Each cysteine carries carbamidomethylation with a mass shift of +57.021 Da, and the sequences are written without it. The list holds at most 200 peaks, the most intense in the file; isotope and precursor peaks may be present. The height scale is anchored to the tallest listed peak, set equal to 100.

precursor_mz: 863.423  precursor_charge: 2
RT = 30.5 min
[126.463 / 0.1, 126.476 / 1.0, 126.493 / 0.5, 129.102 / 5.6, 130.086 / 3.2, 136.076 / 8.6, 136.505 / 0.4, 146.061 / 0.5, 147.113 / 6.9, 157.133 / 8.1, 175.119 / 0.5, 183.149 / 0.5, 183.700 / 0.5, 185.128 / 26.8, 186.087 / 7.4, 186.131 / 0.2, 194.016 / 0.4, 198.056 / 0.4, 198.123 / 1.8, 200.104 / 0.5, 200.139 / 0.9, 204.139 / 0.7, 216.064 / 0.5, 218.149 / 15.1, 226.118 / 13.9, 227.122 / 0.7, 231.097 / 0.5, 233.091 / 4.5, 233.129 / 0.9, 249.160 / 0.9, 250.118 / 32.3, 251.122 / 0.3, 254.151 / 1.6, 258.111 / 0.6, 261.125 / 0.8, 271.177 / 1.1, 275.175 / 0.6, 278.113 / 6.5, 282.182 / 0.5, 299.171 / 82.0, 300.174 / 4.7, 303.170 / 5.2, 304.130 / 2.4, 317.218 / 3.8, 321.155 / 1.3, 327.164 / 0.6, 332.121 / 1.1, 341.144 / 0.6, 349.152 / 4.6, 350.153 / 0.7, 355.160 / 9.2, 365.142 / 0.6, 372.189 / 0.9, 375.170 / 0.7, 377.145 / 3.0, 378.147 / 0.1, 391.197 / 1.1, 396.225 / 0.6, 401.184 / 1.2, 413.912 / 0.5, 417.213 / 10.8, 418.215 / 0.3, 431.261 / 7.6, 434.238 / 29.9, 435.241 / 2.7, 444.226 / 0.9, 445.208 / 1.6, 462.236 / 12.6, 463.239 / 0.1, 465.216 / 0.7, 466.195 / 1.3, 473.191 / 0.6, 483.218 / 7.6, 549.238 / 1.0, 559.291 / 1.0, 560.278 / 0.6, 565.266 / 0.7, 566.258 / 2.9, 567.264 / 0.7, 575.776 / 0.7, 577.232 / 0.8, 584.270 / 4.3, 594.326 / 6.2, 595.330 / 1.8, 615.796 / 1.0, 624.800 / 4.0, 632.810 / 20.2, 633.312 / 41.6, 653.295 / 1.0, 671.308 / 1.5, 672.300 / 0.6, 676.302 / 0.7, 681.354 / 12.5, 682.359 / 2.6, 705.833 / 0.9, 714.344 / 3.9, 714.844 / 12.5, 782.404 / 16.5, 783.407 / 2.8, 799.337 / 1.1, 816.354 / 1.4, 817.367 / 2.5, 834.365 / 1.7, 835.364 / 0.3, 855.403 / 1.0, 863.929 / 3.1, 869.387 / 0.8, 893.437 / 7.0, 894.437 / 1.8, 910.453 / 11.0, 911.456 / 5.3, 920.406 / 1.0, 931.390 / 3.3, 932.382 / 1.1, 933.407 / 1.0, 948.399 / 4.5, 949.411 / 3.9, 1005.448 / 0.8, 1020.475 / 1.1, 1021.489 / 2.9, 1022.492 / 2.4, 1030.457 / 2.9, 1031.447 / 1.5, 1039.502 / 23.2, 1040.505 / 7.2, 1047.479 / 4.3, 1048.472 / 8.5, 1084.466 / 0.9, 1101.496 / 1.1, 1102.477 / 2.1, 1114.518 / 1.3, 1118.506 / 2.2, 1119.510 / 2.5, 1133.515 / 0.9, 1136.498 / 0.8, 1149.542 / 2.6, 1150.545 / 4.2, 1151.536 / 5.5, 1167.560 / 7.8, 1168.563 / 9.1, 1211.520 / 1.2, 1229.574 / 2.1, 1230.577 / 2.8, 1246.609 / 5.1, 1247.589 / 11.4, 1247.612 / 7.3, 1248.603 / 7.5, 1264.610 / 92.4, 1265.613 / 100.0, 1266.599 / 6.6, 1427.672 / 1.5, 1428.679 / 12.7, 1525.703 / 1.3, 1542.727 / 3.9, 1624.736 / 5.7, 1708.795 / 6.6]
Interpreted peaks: 147.113 y1; 218.149 y2; 317.218 y3; 431.261 y4; 594.326 y5; 681.354 y6; 782.404 y7; 910.453 y8; 1039.502 y9; 1167.560 y10; 1264.610 y11; 632.810 y11 2+; 1427.672 y12; 714.344 y12 2+; 185.128 b2; 299.171 b3; 462.236 b4; 559.291 b5; 129.102 y1-H2O; 130.086 y1-NH3; 200.139 y2-H2O; 893.437 y8-NH3; 1021.489 y9-H2O; 1149.542 y10-H2O; 1150.545 y10-NH3; 575.776 y10-NH3 2+; 1246.609 y11-H2O; 1247.589 y11-NH3; 705.833 y12-NH3 2+; 444.226 b4-H2O; 445.208 b4-NH3; 1114.518 b10-H2O; 157.133 a2; 271.177 a3; 434.238 a4; 186.087 internal AN; 198.123 internal PQ-CO; 226.118 internal PQ; 233.129 internal YP-CO; 250.118 internal NY-CO; 261.125 internal YP; 278.113 internal NY; 349.152 internal ANY; 355.160 internal PQE; 466.195 internal TSYN; 483.218 internal PQEQ; 584.270 internal PQEQT; 136.076 immonium Y; 186.131 b2 iso1; 227.122 internal PQ iso1; 251.122 internal NY-CO iso1; 300.174 b3 iso1; 350.153 internal ANY iso1; 435.241 a4 iso1; 463.239 b4 iso1; 595.330 y5 iso1; 682.359 y6 iso1; 783.407 y7 iso1; 894.437 y8-NH3 iso1; 911.456 y8 iso1; 1022.492 y9-H2O iso1; 1040.505 y9 iso1; 1168.563 y10 iso1; 1247.612 y11-H2O iso1; 1248.603 y11-NH3 iso1; 1265.613 y11 iso1
Peptide matches:
1. IANYPQEQTSYNVAK	99%
PTMs: none
Explained intensity: 76%
Backbone bonds with an ion: 13 of 14
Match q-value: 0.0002
From protein: L-xylulose reductase (SMACR_05842, A0A8S8ZL83)
Neutral mass: 1724.831 Da
Order not shown by the fragments: I1-A2

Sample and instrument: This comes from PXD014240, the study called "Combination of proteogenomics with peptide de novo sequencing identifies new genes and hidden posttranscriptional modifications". Material from Sordaria macrospora was analysed. Recorded for this sample: strain: R19027 (wild type); genotype: wild type; genome: PRJNA391581; material: mycelium; time: 7 days; medium: BMM liquid medium; method: trypsin digestion, pH 8. The proteins underwent trypsin digestion.